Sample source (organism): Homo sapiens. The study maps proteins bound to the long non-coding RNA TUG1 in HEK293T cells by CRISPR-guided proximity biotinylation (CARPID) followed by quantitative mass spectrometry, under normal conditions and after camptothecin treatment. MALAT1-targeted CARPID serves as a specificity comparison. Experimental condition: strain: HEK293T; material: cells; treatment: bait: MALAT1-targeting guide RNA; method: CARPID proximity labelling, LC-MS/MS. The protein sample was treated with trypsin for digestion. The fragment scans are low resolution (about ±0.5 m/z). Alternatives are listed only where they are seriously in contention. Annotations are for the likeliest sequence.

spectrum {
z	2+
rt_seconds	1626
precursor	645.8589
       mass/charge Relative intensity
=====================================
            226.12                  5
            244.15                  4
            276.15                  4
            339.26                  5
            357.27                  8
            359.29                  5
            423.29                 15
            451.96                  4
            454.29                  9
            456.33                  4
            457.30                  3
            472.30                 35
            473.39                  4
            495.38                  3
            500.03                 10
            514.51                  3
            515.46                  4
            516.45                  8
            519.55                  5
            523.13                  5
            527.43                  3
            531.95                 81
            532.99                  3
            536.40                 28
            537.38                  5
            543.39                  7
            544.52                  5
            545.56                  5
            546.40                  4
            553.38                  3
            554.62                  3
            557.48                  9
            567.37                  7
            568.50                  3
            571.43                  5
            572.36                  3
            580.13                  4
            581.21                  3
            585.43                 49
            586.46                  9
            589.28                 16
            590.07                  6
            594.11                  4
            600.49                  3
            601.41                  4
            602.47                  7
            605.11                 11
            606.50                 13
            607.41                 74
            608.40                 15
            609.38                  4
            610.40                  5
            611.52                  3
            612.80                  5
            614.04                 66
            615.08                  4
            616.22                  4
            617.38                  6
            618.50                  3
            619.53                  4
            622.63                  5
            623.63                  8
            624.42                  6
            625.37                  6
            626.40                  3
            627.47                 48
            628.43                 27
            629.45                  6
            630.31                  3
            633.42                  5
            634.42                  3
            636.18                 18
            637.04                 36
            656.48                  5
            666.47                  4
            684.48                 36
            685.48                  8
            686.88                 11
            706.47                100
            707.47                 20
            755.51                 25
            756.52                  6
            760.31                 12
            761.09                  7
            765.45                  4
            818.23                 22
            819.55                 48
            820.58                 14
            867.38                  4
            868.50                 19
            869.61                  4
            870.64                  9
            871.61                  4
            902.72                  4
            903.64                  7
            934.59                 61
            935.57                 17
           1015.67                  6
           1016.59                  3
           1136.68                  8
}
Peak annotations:
276.15 y(2) +TR
423.29 y(3) +M[Oxidation]
536.40 y(4) +L
607.41 y(5) +A
706.47 y(6) +V
819.55 y(7) +I
934.59 y(8) +D
531.95 y(9)(2+) +K
357.27 b(3) +LDK
472.30 b(4) +D
585.43 b(5) +I
684.48 b(6) +V
755.51 b(7) +A
868.50 b(8) +L
1015.67 b(9) +M[Oxidation]
339.26 b(3)-H2O
454.29 b(4)-H2O
567.37 b(5)-H2O
666.47 b(6)-H2O
656.48 a(6)
637.04 precursor-H2O(2+)
473.39 b(4) isotope
537.38 y(4) isotope
586.46 b(5) isotope
608.40 y(5) isotope
685.48 b(6) isotope
707.47 y(6) isotope
756.52 b(7) isotope
820.58 y(7) isotope
869.61 b(8) isotope
935.57 y(8) isotope
1016.59 b(9) isotope
Candidate: LDKDIVALM[Oxidation]TR
Estimated probability: 99%
PTMs: oxidation on M9
Chemical formula: C55H99N15O18S
Monoisotopic mass: 1289.7013 Da
Precursor mass error: +1.5 ppm
Intensity explained: 59%
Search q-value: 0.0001
Source protein: DNA topoisomerase 2-beta (TOP2B, Q02880)
Protein's organism: Homo sapiens
Neutral mass: 1289.703 Da